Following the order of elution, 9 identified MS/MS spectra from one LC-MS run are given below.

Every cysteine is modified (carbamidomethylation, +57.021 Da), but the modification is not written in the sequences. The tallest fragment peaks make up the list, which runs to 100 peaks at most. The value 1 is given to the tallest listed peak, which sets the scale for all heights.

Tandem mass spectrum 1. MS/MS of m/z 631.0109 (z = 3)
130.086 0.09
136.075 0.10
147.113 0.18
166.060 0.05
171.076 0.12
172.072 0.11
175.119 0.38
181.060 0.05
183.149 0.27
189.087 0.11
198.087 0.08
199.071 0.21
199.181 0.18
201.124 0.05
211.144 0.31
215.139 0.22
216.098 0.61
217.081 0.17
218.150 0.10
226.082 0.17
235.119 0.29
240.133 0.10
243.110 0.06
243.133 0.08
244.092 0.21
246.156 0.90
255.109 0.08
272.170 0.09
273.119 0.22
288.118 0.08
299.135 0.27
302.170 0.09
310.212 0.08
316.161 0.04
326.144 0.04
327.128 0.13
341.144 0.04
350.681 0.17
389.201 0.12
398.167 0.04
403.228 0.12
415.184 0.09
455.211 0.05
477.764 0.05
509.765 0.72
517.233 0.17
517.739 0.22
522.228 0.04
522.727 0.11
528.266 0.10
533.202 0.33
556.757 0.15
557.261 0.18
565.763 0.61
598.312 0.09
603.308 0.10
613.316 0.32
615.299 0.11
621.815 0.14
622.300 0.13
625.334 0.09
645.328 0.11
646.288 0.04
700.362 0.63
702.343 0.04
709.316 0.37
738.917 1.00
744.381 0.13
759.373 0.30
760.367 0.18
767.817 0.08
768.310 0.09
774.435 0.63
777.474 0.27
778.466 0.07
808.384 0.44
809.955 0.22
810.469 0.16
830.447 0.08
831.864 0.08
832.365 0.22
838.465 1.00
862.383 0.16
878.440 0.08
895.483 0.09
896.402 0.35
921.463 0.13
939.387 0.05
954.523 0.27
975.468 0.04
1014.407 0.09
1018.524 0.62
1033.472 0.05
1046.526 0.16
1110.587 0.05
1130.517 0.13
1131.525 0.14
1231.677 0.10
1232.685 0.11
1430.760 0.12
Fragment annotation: y1 = 175.119, y2 = 246.156, y5 = 603.308, y6 = 700.362, y6^2 = 350.681, y10 = 1110.587, y13^2 = 738.917, y14^2 = 774.435, y15^2 = 809.955, y16^2 = 838.465, y17^2 = 895.483, b2 = 216.098, b3 = 273.119, b7 = 625.334, b2-H2O = 198.087, b2-NH3 = 199.071, b3-H2O = 255.109, b4-H2O = 326.144, b4-NH3 = 327.128, b5-NH3 = 398.167, int. AAP = 240.133, int. NGA = 243.110, int. PIED = 455.211
Proposed sequence: TNGAAPLRPNAKPIEDAR (0.99)
PTMs: none
Error: +2.0 ppm
Bond coverage: 11 of 17
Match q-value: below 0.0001
Order not fixed by the main ion series: P6-L7, P9-K12, I14-D16
Likely also present: LLKECDPHSNEYVER [z=3] - y3 = 403.228, b6 = 759.373, y8 = 1033.472, y9 = 1130.517

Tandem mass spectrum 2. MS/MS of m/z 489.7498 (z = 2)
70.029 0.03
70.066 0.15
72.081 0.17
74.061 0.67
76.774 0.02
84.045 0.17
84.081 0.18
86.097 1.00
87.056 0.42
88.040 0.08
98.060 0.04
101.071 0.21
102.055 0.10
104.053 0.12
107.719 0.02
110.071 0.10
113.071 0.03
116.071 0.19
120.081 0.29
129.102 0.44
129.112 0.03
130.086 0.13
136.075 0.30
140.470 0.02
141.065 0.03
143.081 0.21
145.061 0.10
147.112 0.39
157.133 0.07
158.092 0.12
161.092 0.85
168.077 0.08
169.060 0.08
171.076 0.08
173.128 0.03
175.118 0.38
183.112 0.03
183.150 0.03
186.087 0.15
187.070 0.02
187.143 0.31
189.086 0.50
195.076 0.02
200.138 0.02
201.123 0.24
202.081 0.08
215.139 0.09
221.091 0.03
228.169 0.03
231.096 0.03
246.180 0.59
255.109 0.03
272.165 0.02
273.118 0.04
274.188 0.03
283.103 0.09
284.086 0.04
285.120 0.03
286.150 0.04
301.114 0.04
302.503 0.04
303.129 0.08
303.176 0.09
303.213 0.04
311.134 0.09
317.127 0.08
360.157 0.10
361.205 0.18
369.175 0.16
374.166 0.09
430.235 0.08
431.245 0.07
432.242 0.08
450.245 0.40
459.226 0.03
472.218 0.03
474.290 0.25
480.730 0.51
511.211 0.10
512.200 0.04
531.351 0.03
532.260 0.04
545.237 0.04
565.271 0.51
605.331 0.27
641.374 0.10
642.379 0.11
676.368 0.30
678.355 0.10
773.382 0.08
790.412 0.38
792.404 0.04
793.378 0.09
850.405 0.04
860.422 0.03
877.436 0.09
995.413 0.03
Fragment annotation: y1 = 147.112, y2 = 246.180, y3 = 361.205, y4 = 474.290, y5 = 605.331, y6 = 676.368, y7 = 790.412, y8 = 877.436, b2 = 189.086, b3 = 303.129, b4 = 374.166, y1-H2O = 129.102, y1-NH3 = 130.086, y2-H2O = 228.169, y7-NH3 = 773.382, y8-NH3 = 860.422, b2-H2O = 171.076, b3-H2O = 285.120, a1 = 74.061, a2 = 161.092, int. SN = 202.081, int. SNA-H2O = 255.109, int. SNA = 273.118, int. NAM = 317.127, int. MLD = 360.157, int. MLDV = 459.226, immonium V = 72.081, immonium K-NH3 = 84.081, immonium L/I = 86.097, immonium N = 87.056, immonium D = 88.040, immonium M = 104.053
Proposed sequence: TSNAMLDVK (0.99)
PTMs: none
Error: -0.1 ppm
Bond coverage: 8 of 8
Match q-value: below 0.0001
Order not fixed by the main ion series: none
Likely also present: QGDIDFQR [z=2] - y1 = 175.118, b2 = 186.087, b3 = 301.114, y2 = 303.176, y3 = 450.245, y4 = 565.271, y5 = 678.355, y6 = 793.378, y7 = 850.405

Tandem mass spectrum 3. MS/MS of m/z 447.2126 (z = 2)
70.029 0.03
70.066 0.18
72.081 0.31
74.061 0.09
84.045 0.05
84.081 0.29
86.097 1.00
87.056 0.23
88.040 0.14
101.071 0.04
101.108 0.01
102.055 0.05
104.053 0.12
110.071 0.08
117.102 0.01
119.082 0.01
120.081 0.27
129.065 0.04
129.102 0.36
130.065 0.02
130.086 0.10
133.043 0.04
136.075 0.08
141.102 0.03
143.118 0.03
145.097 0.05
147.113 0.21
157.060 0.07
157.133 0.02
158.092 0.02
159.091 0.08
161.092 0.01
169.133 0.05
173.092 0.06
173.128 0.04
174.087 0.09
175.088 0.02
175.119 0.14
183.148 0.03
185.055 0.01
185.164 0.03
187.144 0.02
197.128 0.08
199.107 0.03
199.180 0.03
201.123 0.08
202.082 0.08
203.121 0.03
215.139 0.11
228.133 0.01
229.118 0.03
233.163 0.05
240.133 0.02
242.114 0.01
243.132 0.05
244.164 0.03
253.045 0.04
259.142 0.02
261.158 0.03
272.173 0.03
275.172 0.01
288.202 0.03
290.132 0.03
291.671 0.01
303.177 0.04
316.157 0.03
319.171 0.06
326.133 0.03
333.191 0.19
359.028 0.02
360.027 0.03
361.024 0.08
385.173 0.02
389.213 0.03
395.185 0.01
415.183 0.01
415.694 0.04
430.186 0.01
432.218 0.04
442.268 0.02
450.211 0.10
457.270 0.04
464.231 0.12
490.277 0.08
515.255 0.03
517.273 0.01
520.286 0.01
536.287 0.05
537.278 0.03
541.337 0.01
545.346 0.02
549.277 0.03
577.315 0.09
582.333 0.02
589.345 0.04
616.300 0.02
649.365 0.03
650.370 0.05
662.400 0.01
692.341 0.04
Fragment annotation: y1 = 147.113, y2 = 333.191, y3 = 464.231, y4 = 577.315, y5 = 692.341, b2 = 202.082, y1-H2O = 129.102, y1-NH3 = 130.086, b2-NH3 = 185.055, a1 = 87.056, a2 = 174.087, immonium K-NH3 = 84.081, immonium L/I = 86.097, immonium D = 88.040, immonium K = 101.108, immonium M = 104.053, immonium W = 159.091, a2 iso1 = 175.088
Proposed sequence: NSDLMWK (0.99)
PTMs: none
Error: -0.7 ppm
Bond coverage: 5 of 6
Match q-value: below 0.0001
Order not fixed by the main ion series: N1-S2
Likely also present: KVDVVSCVMGSR [z=3] - y1 = 175.119, y3 = 319.171, b4 = 442.268, y4 = 450.211, b5 = 541.337, y5 = 549.277

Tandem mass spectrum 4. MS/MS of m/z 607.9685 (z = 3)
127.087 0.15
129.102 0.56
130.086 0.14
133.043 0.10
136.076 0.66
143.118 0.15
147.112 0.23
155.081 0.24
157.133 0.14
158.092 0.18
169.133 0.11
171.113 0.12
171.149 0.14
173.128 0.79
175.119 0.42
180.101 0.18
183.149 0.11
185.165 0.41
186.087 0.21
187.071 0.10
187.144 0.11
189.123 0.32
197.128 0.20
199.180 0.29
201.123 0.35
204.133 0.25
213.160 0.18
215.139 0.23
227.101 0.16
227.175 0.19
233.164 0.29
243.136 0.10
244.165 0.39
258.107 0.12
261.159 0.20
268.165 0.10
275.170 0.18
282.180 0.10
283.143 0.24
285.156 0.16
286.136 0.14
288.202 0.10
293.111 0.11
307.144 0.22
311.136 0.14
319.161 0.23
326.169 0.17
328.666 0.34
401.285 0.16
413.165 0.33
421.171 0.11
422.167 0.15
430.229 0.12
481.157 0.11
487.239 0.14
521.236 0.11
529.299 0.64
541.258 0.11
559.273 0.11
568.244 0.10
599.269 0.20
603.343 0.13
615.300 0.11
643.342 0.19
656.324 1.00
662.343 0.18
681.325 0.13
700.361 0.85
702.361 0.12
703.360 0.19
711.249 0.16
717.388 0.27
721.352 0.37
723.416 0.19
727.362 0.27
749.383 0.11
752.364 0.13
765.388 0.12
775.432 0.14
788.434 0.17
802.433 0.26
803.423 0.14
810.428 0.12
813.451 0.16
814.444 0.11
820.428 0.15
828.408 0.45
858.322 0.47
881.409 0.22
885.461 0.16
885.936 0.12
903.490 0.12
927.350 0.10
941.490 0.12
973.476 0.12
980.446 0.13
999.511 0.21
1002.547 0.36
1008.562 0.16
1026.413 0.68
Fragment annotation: y1 = 147.112, y2 = 244.165, y4 = 430.229, y5 = 559.273, y6 = 656.324, y6^2 = 328.666, y7 = 727.362, y8 = 828.408, y9 = 941.490, b2 = 261.159, b5 = 681.325, b6 = 752.364, b7 = 881.409, y1-H2O = 129.102, y1-NH3 = 130.086, y5-H2O = 541.258, a2 = 233.164, int. PEGE = 413.165, int. YEQ = 421.171, int. FYEQ = 568.244, immonium Y = 136.076
Proposed sequence: IFYEQAEITAPEGEPK (0.99)
PTMs: none
Error: +0.2 ppm
Bond coverage: 11 of 15
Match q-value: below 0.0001
Order not fixed by the main ion series: I1-F2, Y3-Q5, G13-E14

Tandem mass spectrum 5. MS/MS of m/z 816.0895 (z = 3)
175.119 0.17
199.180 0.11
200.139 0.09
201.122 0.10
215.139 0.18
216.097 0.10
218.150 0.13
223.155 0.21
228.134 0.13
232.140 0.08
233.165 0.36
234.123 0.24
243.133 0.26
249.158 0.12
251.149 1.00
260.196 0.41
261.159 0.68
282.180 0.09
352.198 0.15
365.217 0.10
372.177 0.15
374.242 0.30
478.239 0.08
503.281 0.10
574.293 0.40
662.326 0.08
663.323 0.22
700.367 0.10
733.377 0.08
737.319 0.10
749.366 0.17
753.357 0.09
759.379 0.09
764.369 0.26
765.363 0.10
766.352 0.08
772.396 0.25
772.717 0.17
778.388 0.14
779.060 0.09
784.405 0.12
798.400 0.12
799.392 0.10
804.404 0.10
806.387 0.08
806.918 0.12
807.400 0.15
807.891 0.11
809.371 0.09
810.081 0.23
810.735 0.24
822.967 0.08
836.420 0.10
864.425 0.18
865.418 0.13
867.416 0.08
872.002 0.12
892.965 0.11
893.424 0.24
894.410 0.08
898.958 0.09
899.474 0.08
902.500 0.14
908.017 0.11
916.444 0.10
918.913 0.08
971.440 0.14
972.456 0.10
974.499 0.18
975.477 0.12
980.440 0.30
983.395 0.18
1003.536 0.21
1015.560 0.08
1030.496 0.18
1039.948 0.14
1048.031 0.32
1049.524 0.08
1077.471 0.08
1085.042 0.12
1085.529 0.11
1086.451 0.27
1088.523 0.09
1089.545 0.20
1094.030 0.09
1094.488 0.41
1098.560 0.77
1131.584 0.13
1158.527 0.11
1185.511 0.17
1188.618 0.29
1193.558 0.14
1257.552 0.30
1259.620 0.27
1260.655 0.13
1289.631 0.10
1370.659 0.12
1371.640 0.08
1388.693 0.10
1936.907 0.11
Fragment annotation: y2 = 260.196, y6 = 733.377, y11 = 1259.620, y13^2 = 772.396, y14^2 = 836.420, y15^2 = 892.965, y16^2 = 974.499, y17^2 = 1048.031, y18^2 = 1098.560, y19^3 = 778.388, b2 = 251.149, b3 = 352.198, b5 = 662.326, b13^2 = 807.891, b18^2 = 1094.030, y18-H2O^2 = 1089.545, b13-NH3^2 = 799.392, b15-H2O^2 = 898.958, b18-H2O^2 = 1085.042, b18-NH3^2 = 1085.529, a2 = 223.155, prec-H2O^3 = 810.081
Proposed sequence: LHTFYLQQRPENSVTWADIK (0.99)
PTMs: none
Error: +1.1 ppm
Bond coverage: 11 of 19
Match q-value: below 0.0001
Order not fixed by the main ion series: Q8-R9, P10-S13, T15-D18, I19-K20

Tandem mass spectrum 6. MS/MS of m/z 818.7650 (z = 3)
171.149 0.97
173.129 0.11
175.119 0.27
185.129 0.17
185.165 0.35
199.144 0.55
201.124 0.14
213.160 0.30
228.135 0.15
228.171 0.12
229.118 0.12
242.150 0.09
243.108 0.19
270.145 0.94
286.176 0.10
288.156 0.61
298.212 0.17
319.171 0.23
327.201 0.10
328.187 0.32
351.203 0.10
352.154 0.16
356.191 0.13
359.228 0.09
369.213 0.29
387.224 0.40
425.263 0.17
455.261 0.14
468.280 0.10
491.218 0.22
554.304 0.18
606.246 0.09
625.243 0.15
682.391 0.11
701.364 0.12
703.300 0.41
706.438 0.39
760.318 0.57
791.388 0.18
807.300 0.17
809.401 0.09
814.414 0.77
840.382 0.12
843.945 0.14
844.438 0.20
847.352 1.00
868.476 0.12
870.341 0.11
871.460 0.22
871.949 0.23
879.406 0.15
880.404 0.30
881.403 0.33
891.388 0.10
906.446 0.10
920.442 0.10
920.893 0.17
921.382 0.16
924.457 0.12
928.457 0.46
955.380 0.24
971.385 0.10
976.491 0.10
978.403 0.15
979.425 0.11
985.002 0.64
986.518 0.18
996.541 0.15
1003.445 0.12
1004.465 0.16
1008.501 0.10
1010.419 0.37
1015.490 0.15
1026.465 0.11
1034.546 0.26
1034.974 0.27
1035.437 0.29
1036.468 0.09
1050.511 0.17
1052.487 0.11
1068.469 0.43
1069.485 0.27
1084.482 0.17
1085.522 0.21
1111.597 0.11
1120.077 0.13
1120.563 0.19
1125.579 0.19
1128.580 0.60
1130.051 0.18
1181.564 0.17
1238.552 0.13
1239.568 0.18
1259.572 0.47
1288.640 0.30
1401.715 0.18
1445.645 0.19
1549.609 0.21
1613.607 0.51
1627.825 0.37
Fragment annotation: y1 = 175.119, y3 = 425.263, y4 = 554.304, y5 = 682.391, y6 = 868.476, y7 = 996.541, y8 = 1125.579, y9 = 1288.640, y10 = 1401.715, y10^2 = 701.364, y12 = 1627.825, y12^2 = 814.414, y14^2 = 928.457, y15^2 = 985.002, y16^2 = 1034.546, y18^2 = 1128.580, b2 = 199.144, b3 = 286.176, b4 = 387.224, y15-NH3^2 = 976.491, y18-NH3^2 = 1120.077, b4-H2O = 369.213, b5-H2O = 468.280, a2 = 171.149, a4 = 359.228, int. VST-H2O = 270.145, int. VST = 288.156, int. VLN = 327.201
Proposed sequence: VVSTVLNNPELYEQWKEHIR (0.99)
PTMs: none
Error: +1.2 ppm
Bond coverage: 15 of 19
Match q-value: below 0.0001
Order not fixed by the main ion series: P9-E10, H18-I19

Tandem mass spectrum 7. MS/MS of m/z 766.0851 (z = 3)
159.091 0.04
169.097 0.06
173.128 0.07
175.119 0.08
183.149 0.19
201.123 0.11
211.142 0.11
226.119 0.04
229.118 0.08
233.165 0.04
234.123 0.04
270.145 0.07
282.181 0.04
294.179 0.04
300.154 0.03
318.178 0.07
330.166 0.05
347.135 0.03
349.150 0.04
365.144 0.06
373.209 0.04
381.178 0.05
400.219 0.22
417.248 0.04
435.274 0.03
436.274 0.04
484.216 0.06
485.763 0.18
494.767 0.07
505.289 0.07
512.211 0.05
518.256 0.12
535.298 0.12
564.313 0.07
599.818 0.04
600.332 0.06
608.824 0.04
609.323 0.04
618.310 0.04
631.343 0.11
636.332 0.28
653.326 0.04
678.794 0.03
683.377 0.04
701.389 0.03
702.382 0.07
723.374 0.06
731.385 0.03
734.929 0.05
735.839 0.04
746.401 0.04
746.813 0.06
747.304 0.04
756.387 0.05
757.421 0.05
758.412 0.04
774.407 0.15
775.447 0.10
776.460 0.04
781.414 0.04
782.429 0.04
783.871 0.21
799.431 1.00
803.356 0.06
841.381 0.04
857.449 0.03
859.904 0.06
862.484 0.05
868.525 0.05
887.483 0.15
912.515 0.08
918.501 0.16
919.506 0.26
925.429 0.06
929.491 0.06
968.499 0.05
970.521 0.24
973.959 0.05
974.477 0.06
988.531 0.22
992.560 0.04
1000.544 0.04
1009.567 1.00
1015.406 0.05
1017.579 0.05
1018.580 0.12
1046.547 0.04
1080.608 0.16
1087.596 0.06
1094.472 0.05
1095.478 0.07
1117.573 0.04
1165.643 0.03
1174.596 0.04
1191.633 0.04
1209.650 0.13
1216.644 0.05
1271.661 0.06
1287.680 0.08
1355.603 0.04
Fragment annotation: y5 = 518.256, y6 = 631.343, y7 = 702.382, y8 = 799.431, y8^2 = 400.219, y9 = 912.515, y10 = 1009.567, y10^2 = 505.289, y11 = 1080.608, y12 = 1209.650, b6 = 618.310, b8 = 774.407, b9 = 887.483, b10 = 988.531, b10^2 = 494.767, b11 = 1087.596, b12 = 1216.644, b12^2 = 608.824, b13 = 1287.680, b19^2 = 918.501, y8-H2O = 781.414, y12-H2O = 1191.633, b3-H2O = 270.145, b8-H2O = 756.387, b10-H2O = 970.521, b10-H2O^2 = 485.763, b11-H2O^2 = 535.298, b12-H2O^2 = 599.818, a8 = 746.401, int. AP = 169.097, int. SL-CO = 173.128, int. SL = 201.123, int. VE = 229.118, int. APL = 282.181, int. VEA = 300.154, int. TVE = 330.166, b12^2 iso1 = 609.323
Proposed sequence: SSLSKDGVLTVEAPLPALGQGEK (0.99)
PTMs: none
Error: +0.6 ppm
Bond coverage: 13 of 22
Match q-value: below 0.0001
Order not fixed by the main ion series: S1-D6, G7-V8, Q20-K23

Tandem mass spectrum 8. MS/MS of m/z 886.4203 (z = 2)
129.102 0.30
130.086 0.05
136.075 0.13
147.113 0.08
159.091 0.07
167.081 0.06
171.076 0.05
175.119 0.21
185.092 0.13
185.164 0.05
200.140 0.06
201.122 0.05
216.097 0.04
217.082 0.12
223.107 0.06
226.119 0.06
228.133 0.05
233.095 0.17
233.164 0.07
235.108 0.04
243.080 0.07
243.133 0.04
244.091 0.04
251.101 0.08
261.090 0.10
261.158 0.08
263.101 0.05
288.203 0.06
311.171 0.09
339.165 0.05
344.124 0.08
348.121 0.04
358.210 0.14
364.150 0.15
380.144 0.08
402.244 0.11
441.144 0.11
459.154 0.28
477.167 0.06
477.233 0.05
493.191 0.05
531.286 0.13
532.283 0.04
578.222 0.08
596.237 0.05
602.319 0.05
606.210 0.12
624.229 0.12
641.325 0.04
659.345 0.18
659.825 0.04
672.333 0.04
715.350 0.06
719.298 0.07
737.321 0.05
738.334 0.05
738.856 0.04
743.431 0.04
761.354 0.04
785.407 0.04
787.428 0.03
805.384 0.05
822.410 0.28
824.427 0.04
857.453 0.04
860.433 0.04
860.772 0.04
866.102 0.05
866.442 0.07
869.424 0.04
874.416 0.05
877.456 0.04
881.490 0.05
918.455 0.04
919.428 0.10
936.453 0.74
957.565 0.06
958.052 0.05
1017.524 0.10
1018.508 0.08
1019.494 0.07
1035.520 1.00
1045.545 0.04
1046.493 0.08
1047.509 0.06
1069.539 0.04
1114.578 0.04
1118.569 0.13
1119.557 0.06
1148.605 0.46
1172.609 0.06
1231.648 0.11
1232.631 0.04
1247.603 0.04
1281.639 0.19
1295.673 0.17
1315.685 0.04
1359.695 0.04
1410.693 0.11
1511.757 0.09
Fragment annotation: y1 = 175.119, y2 = 288.203, y3 = 402.244, y4 = 531.286, y5 = 659.345, y6 = 822.410, y7 = 936.453, y8 = 1035.520, y9 = 1148.605, y10 = 1295.673, y11 = 1410.693, y12 = 1511.757, b2 = 261.090, b4 = 477.167, b5 = 624.229, b6 = 737.321, y6-NH3 = 805.384, y7-NH3 = 919.428, b2-H2O = 243.080, b3-H2O = 344.124, b4-H2O = 459.154, a2 = 233.095, a5 = 596.237, int. NI-CO = 200.140, int. EN-CO = 216.097, int. TD = 217.082, int. NI = 228.133, int. FI-CO = 233.164, int. DF-CO = 235.108, int. EN = 244.091, int. FI = 261.158, int. DF = 263.101, int. MTD = 348.121, int. TDF = 364.150, int. TDFI = 477.233, immonium Y = 136.075
Proposed sequence: EMTDFIVNYQENIR (0.99)
PTMs: none
Error: +0.8 ppm
Bond coverage: 12 of 13
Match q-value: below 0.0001
Order not fixed by the main ion series: E1-M2

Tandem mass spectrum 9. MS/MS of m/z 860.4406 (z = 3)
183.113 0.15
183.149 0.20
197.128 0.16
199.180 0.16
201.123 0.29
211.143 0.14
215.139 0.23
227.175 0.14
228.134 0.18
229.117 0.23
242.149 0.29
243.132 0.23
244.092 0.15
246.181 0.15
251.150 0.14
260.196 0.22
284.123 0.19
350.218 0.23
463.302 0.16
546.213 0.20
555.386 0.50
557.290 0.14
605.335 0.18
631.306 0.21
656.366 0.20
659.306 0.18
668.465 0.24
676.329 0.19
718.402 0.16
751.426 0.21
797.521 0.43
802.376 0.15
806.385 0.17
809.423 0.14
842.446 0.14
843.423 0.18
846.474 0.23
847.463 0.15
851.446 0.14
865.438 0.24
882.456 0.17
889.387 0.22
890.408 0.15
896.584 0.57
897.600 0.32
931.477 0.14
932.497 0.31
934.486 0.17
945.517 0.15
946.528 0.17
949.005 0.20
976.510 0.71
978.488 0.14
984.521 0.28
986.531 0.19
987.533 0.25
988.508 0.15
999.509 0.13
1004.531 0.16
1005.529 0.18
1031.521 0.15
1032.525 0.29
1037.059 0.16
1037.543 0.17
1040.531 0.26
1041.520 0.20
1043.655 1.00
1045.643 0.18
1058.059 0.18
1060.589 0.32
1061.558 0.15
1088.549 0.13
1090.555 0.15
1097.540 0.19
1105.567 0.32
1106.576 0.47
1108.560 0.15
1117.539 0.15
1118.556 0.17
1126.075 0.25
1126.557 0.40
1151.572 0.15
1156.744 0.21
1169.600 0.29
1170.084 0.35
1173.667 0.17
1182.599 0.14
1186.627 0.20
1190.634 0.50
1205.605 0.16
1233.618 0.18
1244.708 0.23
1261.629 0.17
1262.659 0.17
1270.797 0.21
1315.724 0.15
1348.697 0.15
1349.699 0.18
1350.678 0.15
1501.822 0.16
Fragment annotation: y2 = 260.196, y8 = 932.497, y9 = 1060.589, y10 = 1173.667, y11 = 1244.708, y12 = 1315.724, y13 = 1501.822, y13^2 = 751.426, y15^2 = 882.456, y17^2 = 976.510, y18^2 = 1040.531, y19^2 = 1097.540, y20^2 = 1126.075, y21^2 = 1169.600, y23^2 = 1233.618, b3 = 242.149, y18-H2O^2 = 1031.521, y19-H2O^2 = 1088.549, y20-NH3^2 = 1117.539, b22-H2O^2 = 1151.572
Proposed sequence: LGASGNQSTFDWAALKDDLSEILK (0.99)
PTMs: none
Error: +3.3 ppm
Bond coverage: 14 of 23
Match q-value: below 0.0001
Order not fixed by the main ion series: G2-A3, S8-T9, F10-D11, D17-I22, L23-K24
Likely also present: VGYENLFVELPIVVK [z=2] - y2 = 246.181, y5 = 555.386, y6 = 668.465, b6 = 676.329, y8 = 896.584, y9 = 1043.655

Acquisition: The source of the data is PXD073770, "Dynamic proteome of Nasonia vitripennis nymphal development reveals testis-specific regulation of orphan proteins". Derived from Nasonia vitripennis. Proteolysis was carried out with trypsin. Tandem mass spectra were obtained on Q Exactive HF.